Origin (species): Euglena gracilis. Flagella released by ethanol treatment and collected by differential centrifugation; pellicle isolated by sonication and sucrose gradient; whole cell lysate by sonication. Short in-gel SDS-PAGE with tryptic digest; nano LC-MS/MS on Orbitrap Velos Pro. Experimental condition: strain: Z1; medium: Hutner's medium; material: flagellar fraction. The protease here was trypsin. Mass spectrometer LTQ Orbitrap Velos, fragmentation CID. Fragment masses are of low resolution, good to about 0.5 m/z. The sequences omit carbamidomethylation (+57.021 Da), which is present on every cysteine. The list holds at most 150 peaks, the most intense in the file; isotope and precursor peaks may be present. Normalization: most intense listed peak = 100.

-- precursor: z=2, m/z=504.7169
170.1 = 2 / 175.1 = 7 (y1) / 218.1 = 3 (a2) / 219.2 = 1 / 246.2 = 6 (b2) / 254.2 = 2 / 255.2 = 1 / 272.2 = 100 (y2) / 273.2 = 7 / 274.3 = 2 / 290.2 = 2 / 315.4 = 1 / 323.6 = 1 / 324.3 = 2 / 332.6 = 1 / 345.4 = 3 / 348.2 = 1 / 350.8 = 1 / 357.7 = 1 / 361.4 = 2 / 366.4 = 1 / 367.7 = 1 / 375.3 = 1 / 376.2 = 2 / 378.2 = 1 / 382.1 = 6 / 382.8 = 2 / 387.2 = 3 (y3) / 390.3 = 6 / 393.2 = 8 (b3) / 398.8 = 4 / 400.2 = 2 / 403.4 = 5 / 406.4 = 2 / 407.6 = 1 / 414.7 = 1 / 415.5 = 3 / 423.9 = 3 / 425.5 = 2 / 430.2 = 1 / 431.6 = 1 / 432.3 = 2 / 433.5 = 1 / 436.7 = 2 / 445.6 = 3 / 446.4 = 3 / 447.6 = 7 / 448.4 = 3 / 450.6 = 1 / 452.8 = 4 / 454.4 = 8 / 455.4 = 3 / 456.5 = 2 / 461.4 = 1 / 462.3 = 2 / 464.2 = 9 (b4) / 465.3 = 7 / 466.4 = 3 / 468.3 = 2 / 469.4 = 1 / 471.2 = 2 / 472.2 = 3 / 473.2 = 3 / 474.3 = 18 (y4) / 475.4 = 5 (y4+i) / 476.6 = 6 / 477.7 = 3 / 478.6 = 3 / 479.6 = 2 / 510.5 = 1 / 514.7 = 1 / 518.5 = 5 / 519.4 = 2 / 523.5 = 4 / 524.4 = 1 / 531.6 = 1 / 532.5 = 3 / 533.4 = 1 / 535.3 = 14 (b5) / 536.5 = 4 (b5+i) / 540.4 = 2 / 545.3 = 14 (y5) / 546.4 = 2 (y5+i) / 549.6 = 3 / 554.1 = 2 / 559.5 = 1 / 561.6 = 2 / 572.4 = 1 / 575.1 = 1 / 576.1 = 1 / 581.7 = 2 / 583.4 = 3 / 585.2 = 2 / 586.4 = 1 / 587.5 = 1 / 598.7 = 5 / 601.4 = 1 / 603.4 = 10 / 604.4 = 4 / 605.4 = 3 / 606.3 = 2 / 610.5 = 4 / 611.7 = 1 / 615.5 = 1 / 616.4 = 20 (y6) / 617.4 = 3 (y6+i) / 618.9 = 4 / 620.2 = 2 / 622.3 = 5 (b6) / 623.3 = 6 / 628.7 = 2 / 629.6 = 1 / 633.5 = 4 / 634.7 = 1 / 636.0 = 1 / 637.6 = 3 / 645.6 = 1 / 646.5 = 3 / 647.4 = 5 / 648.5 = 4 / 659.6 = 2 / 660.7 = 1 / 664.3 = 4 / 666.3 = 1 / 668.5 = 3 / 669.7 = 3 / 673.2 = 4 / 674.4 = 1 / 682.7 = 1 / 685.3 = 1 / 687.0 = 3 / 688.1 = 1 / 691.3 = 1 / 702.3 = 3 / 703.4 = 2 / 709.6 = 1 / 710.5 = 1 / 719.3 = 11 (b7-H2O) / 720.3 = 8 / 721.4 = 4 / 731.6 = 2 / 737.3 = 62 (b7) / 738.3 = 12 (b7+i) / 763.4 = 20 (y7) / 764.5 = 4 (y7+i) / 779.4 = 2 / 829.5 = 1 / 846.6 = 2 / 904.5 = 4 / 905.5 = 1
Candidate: NMM[Oxidation]AASDPR
ID confidence: 0.99
PTMs: oxidation on M3 | Chemical formula: C38H65N13O15S2 | Calculated monoisotopic mass: 1007.4165 Da | Mass error: +2.8 ppm | Bonds covered: 7 of 8 | Protein match: Tubulin beta chain (Q9AQV5) | Precursor neutral mass: 1007.419 Da